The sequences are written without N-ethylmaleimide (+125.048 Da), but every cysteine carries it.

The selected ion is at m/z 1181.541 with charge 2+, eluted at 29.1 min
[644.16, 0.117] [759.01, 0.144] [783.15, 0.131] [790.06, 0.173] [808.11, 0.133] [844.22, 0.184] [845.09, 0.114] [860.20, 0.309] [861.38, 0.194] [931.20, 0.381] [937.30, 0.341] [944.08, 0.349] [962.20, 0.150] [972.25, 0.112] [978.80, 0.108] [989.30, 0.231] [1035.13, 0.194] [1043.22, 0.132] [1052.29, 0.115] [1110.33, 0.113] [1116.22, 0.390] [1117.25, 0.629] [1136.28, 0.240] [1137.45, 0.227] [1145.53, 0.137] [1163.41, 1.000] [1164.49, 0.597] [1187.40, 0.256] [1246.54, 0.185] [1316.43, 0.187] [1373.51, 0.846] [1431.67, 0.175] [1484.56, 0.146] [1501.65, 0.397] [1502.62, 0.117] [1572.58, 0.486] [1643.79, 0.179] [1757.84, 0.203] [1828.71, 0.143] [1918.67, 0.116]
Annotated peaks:
644.16 y6
759.01 y7 +D
860.20 y8 +T
931.20 y9 +A
1116.22 y11 +GQ
1187.40 y12 +A
1316.43 y13 +E
1373.51 y14 +G
1501.65 y15 +Q
1572.58 y16 +A
1643.79 y17 +A
1757.84 y18 +N
1828.71 y19 +A
978.80 y20++ +Q
1043.22 y21++ +E
790.06 b7
989.30 b9 +AQ
1246.54 b12 +GEA
1431.67 b14 +GQ
1918.67 b19
844.22 b8-NH3
972.25 b9-NH3
1484.56 b15-H2O or y15-NH3
845.09 b8-NH3 isotope
Top hit: LYEQANAAQGEAGQATDAQ[+0.9840]EAPK
How sure: probable
Lower-ranked matches: none found
Modifications: deamidation on Q19
Molecular formula: C98H152N28O40
Explained intensity: 55%
Bond coverage: 16 of 22
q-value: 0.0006
Neutral mass: 2361.067 Da
Stretches of unproven order: L1-Y2, G13-Q14, A18-Q19, E20-K23

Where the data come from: The proteins underwent trypsin digestion. Run on Orbitrap Fusion Lumos, fragmented with CID. Low-resolution MS/MS; allow 0.5 m/z on fragment masses.